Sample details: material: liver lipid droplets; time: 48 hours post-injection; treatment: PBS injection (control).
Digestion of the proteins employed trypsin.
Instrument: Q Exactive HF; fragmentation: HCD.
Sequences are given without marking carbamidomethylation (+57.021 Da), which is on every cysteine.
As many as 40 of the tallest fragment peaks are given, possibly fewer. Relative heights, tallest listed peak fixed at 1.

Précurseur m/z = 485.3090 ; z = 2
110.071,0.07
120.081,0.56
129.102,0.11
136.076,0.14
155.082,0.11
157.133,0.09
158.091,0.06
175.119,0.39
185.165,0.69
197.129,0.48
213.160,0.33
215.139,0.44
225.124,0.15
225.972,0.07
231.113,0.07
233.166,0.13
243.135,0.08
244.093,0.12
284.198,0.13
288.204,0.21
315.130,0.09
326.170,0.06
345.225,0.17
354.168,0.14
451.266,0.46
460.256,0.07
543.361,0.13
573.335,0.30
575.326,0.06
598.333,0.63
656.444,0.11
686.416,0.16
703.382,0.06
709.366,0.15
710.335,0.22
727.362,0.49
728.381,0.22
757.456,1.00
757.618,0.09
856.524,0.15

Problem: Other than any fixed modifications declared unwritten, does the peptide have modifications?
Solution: Modifications to report: none.

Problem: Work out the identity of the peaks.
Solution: 158.09 [y1-NH3] | 175.12 [y1] | 185.17 [a2] | 213.16 [b2] | 284.20 [b3] | 288.20 [y2] | 345.23 [y3] | 460.26 [y4] | 573.34 [y5] | 686.42 [y6] | 757.46 [y7] | 856.52 [y8]

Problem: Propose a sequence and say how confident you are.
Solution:
* IVAIIDGIR (prob. 99%)

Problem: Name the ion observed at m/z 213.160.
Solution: Peak at m/z 213.160, assigned b2: the first 2 residues (IV), charge 1+.

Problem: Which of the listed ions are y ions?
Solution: y1, y2, y3, y4, y5, y6, y7 and y8.

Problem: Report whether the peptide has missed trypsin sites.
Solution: Missed cleavages: none.